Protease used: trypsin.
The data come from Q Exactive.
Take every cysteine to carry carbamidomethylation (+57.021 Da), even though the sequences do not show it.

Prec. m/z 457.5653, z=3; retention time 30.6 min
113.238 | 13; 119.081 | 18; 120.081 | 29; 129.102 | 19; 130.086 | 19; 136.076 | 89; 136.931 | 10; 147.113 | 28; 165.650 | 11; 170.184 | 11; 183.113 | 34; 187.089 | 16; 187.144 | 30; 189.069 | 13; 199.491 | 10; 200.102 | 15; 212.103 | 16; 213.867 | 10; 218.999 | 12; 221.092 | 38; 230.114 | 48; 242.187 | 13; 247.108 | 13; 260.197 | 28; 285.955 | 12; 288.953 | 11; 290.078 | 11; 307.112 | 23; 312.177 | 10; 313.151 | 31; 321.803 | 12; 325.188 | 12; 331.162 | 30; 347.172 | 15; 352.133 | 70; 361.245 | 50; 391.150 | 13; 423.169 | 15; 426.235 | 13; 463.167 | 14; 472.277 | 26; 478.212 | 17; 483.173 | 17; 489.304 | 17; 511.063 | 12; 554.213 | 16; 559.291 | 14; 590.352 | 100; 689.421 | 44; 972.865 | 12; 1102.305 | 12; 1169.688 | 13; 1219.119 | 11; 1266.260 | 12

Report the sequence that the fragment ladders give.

Taking the precursor at m/z 457.5653 with its charge of 3+, we get a neutral mass of 1369.674 Da.

The y ladder begins at 19.018 (water plus a proton) and is read from the C-terminus:
y1 147.113: +128.095 = K
y2 260.197: +113.084 = L/I
y3 361.245: +101.048 = T
y4 489.304: +128.059 = Q
y5 590.352: +101.048 = T
y6 689.421: +99.069 = V
Between the last y ion and the whole peptide (MH+): 681.26 = an unresolved gap

We read the b series from the N-terminus, starting from a proton (1.007):
b2 221.092: +220.085 = tentatively G + Y, order unknown
b3 352.133: +131.041 = M
b4 483.173: +131.040 = M
b5 554.213: +71.040 = A

Joining the ladders at b 554.213 and y 689.421: 128.05 = Q

That gives (220.085 Da)MMAQVTQTLK; these steps do not settle the rest. Leu and Ile weigh the same, so both are written L.

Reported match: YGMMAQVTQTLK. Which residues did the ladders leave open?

220.085 = YG (calculated 220.085)
Its calculated mass is 1369.673 Da, and the precursor gives 1369.674.

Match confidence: confident
Peak identities: [(147.11, "y1"), (260.20, "y2"), (361.25, "y3"), (489.30, "y4"), (590.35, "y5"), (689.42, "y6"), (221.09, "b2"), (352.13, "b3"), (483.17, "b4"), (554.21, "b5"), (129.10, "y1-H2O"), (130.09, "y1-NH3"), (242.19, "y2-H2O"), (472.28, "y4-NH3"), (189.07, "int. GM"), (200.10, "int. AQ"), (212.10, "int. TQ-H2O"), (230.11, "int. TQ"), (313.15, "int. TQT-H2O"), (331.16, "int. TQT"), (391.15, "int. GMMA"), (136.08, "imm Y")]